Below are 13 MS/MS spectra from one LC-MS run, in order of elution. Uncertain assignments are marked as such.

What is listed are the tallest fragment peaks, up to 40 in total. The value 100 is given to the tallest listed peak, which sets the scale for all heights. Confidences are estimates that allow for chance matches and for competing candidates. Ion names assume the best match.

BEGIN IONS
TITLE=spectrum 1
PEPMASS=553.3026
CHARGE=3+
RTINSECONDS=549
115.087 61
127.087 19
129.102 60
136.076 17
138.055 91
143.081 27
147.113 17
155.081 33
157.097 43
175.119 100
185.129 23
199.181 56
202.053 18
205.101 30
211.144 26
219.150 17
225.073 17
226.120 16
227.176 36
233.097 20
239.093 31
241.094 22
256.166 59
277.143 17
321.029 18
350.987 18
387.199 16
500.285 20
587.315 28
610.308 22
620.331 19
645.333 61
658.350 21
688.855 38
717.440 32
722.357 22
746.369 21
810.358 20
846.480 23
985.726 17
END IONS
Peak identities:
175.119	y1
717.440	y5
846.480	y6
645.333	y10++
143.081	b2
256.166	b3
115.087	a2
What it could be:
1) AALLAEDQEKTK[Carbamidomethyl]QR | 0.20
2) AALLAEDQEK[Carbamidomethyl]TKQR | 0.20

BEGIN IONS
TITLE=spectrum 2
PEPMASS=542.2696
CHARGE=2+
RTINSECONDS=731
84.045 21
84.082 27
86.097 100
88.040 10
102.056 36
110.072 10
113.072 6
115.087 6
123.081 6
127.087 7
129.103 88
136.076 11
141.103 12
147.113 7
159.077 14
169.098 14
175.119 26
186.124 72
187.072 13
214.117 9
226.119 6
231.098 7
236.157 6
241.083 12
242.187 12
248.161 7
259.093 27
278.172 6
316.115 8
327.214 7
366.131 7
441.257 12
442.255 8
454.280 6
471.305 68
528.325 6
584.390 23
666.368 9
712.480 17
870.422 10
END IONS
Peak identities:
147.113	y1
248.161	y2
870.422	y8
214.117	b2
129.103	y1-H2O
186.124	a2
84.082	immonium K-NH3
88.040	immonium D
136.076	immonium Y
What it could be:
1) NVSASYDVTK | 0.40

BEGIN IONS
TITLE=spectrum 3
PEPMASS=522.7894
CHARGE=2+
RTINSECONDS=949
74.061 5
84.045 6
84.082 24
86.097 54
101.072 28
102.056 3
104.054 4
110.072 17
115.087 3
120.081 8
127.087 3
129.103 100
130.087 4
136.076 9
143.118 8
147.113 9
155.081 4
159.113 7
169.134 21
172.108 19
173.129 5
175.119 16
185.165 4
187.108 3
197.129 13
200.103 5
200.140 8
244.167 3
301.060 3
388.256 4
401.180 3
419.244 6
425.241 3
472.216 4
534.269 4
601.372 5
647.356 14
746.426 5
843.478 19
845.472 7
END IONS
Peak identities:
147.113	y1
388.256	y4
845.472	y9
200.103	b2
129.103	y1-H2O
130.087	y1-NH3
101.072	a1
172.108	a2
74.061	immonium T
84.082	immonium K-NH3
86.097	immonium L/I
What it could be:
1) [Carbamidomethyl]-AADGTALAGLK | 0.40

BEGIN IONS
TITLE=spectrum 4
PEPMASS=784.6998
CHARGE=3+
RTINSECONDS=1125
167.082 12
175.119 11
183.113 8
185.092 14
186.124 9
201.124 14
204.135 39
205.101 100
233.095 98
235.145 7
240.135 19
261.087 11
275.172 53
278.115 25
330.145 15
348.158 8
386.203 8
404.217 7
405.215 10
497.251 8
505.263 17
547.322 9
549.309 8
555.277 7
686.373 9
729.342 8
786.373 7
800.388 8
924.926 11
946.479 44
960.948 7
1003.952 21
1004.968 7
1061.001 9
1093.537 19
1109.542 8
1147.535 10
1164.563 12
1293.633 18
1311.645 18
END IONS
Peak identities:
204.135	y2
275.172	y3
404.217	y4
505.263	y5
786.373	y15++
924.926	y18++
1003.952	y20++
233.095	b2
186.124	y2-H2O
386.203	y4-H2O
205.101	a2
183.113	int(IS-H2O)
201.124	int(IS)
278.115	int(GGY)
What it could be:
1) TMISAGGYADTRPVESND[Dehydrated]TEAGK | 0.15
2) TMISAGGYAD[Dehydrated]TRPVESNDTEAGK | 0.10
3) TMISAGGYADT[Dehydrated]RPVESNDTEAGK | 0.05

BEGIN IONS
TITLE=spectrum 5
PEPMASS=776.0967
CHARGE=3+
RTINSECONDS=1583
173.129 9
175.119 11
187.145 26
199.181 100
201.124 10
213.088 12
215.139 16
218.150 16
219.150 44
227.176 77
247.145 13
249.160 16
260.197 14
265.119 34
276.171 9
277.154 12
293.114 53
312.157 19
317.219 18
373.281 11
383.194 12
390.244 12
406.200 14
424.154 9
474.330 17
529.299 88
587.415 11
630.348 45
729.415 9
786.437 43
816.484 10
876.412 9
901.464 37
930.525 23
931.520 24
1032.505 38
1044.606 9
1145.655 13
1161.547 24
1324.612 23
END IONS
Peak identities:
260.197	y2
373.281	y3
187.145	y3++
474.330	y4
587.415	y5
816.484	y7
931.520	y8
1044.606	y9
247.145	b2
219.150	a2
What it could be:
1) VFKNSKYNSLTIN[Deamidated]NDITLLK | 0.75

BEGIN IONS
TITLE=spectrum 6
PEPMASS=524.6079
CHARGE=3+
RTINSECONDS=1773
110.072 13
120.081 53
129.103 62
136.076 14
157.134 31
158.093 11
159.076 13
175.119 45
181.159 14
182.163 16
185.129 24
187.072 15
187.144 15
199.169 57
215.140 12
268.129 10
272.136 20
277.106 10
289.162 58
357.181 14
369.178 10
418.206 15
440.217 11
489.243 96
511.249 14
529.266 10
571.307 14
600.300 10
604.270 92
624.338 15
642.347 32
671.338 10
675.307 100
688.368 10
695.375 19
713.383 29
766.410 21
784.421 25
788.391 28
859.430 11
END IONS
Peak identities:
175.119	y1
289.162	y2
418.206	y3
489.243	y4
604.270	y5
675.307	y6
788.391	y7
859.430	y8
571.307	b5
642.347	b6
713.383	b7
784.421	b8
158.093	y1-NH3
272.136	y2-NH3
268.129	b2-H2O
369.178	b3-H2O
440.217	b4-H2O
624.338	b6-H2O
695.375	b7-H2O
766.410	b8-H2O
157.134	int(AI-CO)
159.076	int(AD-CO)
185.129	int(AI)
187.072	int(AD)
What it could be:
1) [Formyl]-EKTAIAAALADAENR | 0.85
PTMs: formylation on the N-terminus
Formula: C65H110N20O25
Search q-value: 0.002
Order taken from the database: E1-I5

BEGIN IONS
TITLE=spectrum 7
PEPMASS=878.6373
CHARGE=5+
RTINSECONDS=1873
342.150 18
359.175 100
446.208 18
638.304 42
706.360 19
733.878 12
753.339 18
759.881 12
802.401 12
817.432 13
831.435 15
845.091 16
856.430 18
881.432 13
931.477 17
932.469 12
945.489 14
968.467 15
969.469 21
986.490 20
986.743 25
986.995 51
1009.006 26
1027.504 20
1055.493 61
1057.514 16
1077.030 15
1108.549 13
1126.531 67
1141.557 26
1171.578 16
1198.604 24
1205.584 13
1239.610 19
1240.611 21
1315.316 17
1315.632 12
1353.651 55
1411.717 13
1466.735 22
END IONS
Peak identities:
638.304	y4
753.339	y5
881.432	y6
968.467	y7
1055.493	y8
1126.531	y9
1239.610	y10
1353.651	y11
1466.735	y12
733.878	y12++
802.401	y13++
1027.504	y16++
1077.030	y17++
1141.557	y18++
359.175	b3
446.208	b4
1315.632	y21-NH3++
342.150	b3-NH3
969.469	y7 13C
1240.611	y10 13C
What it could be:
1) NMLSPAANFQARPTKNDHIEVWYTHLNLASSKDNWYR at M+1 | 0.75
2) NMLSPAANFQARPTKN[Deamidated]DHIEVWYTHLNLASSKDNWYR | 0.05
3) NMLSPAAN[Deamidated]FQARPTKNDHIEVWYTHLNLASSKDNWYR | 0.05

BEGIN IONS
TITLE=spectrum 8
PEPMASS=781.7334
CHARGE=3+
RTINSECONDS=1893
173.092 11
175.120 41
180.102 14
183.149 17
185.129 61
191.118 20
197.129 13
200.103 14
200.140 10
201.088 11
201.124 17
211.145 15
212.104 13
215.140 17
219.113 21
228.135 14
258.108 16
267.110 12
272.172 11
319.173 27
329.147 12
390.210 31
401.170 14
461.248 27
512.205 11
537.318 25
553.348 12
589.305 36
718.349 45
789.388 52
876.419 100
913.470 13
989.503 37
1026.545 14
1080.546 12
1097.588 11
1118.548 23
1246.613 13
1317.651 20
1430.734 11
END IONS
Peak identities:
175.120	y1
319.173	y3
390.210	y4
461.248	y5
589.305	y6
718.349	y7
789.388	y8
876.419	y9
989.503	y10
1118.548	y11
1246.613	y12
1317.651	y13
1430.734	y14
185.129	b2
913.470	b8
1026.545	b9
1097.588	b10
173.092	int(AE-CO)
200.103	int(AQ)
200.140	int(KA)
201.088	int(AE)
201.124	int(LS)
228.135	int(AK[Formyl])
258.108	int(QE)
329.147	int(AQE)
What it could be:
1) ALEDEKAK[Formyl]LAQELSAEQAAGSR | 0.70
2) ALEDEK[Formyl]AKLAQELSAEQAAGSR | 0.20

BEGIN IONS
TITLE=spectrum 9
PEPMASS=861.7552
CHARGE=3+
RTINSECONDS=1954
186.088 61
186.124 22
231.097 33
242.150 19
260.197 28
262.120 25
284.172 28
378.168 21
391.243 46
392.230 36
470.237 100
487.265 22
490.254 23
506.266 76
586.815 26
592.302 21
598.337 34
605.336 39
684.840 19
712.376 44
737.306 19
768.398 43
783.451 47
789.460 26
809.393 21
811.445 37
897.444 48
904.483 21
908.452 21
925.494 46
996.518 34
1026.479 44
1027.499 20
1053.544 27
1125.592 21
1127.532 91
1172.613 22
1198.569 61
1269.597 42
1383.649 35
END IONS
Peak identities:
260.197	y2
391.243	y3
506.266	y4
605.336	y5
768.398	y6
897.444	y7
1026.479	y8
1127.532	y9
1198.569	y10
1269.597	y11
1383.649	y12
284.172	b2
470.237	b4
598.337	b5
712.376	b6
811.445	b7
925.494	b8
996.518	b9
1053.544	b10
490.254	b9-NH3++
592.302	b11-NH3++
684.840	b13-NH3++
783.451	a7
186.088	int(NA)
231.097	int(TE)
262.120	int(FN)
378.168	int(YVD)
What it could be:
1) [Formyl]-VRADKNVNAGFNAATEEYVDMIK | 0.80
2) VRADK[Formyl]NVNAGFNAATEEYVDMIK | 0.10

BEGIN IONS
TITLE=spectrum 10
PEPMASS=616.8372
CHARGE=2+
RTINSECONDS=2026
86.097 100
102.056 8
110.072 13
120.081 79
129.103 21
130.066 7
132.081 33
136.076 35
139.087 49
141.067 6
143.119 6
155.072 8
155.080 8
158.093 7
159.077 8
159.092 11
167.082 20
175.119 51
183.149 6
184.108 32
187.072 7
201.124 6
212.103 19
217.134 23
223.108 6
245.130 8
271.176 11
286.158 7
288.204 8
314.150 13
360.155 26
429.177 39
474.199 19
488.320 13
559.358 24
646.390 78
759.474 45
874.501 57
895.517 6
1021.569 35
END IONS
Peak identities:
175.119	y1
288.204	y2
488.320	y4
559.358	y5
646.390	y6
759.474	y7
874.501	y8
1021.569	y9
212.103	b2
474.199	b4
158.093	y1-NH3
271.176	y2-NH3
184.108	a2
141.067	int(SA-H2O)
159.077	int(SA)
201.124	int(LS)
217.134	int(PF-CO)
245.130	int(PF)
360.155	int(PFD)
86.097	immonium L/I
120.081	immonium F
What it could be:
1) [Carbamidomethyl]-GPFDLSASLLR | 0.70

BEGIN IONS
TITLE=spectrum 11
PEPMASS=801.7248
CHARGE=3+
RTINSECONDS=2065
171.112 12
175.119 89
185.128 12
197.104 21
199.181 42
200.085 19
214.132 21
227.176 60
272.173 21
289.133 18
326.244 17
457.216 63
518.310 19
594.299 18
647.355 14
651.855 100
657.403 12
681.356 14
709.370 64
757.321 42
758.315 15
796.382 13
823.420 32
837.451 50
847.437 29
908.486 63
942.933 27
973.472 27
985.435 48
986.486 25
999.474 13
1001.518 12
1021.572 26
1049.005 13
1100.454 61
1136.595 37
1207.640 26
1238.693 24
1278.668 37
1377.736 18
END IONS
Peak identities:
175.119	y1
518.310	y4
647.355	y5
847.437	y7
651.855	y10++
709.370	y11++
823.420	y13++
973.472	y16++
214.132	b2
457.216	b4
757.321	b7
985.435	b9
1100.454	b10
942.933	b16++
999.474	b17++
1049.005	b18++
289.133	y2-NH3
197.104	b2-NH3
What it could be:
1) GRQDGQDLDDWLRAEEIVMR at M+1 | 0.99
PTMs: none
Formula: C100H160N32O35S
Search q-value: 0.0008
Order taken from the database: G1-R2, Q3-D4, G5-D7, L8-D9, W11-R13, A14-E15

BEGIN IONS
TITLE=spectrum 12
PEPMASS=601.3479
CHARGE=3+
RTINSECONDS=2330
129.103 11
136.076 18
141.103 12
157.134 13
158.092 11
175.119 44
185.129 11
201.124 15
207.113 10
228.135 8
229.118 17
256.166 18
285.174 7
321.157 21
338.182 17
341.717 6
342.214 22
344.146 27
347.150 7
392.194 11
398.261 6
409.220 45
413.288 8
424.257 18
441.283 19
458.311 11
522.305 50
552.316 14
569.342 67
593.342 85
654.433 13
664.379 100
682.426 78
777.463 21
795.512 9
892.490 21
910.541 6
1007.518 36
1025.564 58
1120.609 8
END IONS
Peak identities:
175.119	y1
338.182	y2
409.220	y3
522.305	y4
593.342	y5
664.379	y6
777.463	y7
892.490	y8
1007.518	y9
1120.609	y10
342.214	b3
441.283	b4
569.342	b5
285.174	b5++
682.426	b6
341.717	b6++
795.512	b7
398.261	b7++
910.541	b8
1025.564	b9
158.092	y1-NH3
321.157	y2-NH3
392.194	y3-NH3
424.257	b4-NH3
552.316	b5-NH3
413.288	a4
654.433	a6
157.134	int(LA-CO)
185.129	int(LA)
201.124	int(LD-CO)
228.135	int(VQ)
229.118	int(LD)
256.166	int(GVV)
344.146	int(LDD)
136.076	immonium Y
What it could be:
1) [Carbamidomethyl]-KGVVQILDDLAALAYR | 0.65
2) K[Carbamidomethyl]GVVQILDDLAALAYR | 0.10

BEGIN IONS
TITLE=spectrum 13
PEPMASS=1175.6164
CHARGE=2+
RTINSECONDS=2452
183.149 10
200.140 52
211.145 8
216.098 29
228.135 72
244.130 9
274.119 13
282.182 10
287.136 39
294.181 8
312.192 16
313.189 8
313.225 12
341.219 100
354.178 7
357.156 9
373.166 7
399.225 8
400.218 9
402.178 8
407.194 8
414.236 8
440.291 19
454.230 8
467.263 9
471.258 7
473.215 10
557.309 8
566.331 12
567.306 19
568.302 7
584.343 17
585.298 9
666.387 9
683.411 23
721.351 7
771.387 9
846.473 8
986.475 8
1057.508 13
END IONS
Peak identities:
228.135	b2
341.219	b3
440.291	b4
584.343	b6
683.411	b7
846.473	b8
414.236	y4-H2O
566.331	b6-H2O
666.387	b7-NH3
200.140	a2
313.225	a3
183.149	int(PI-CO)
211.145	int(PI)
216.098	int(SQ)
244.130	int(VSG)
274.119	int(SW)
287.136	int(SQA)
294.181	int(PIT-H2O)
312.192	int(PIT)
313.189	int(QAL)
373.166	int(WW)
399.225	int(PITS)
400.218	int(SQAL)
402.178	int(WSQ)
407.194	int(SGVY)
473.215	int(WSQA)
771.387	int(PITSWW)
What it could be:
1) NLIVSGVYSQPITSWWSQALT | 0.90
PTMs: none
Formula: C109H164N26O32
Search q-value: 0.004
Order taken from the database: N1-L2, S5-G6, S9-T21

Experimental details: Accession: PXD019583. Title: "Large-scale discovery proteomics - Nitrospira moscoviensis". Derived from Nitrospira moscoviensis. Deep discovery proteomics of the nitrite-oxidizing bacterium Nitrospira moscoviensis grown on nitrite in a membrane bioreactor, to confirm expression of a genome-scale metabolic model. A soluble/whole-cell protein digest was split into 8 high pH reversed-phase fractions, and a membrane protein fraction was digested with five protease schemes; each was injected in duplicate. Sample details: strain: M-1; genome: NZ_CP011801.1; material: cells; medium: NOB mineral salts medium with nitrite; setting: membrane bioreactor, steady state; extract: membrane protein fraction (DDM solubilised). The digesting enzyme was trypsin. Tandem mass spectra were obtained on Q Exactive.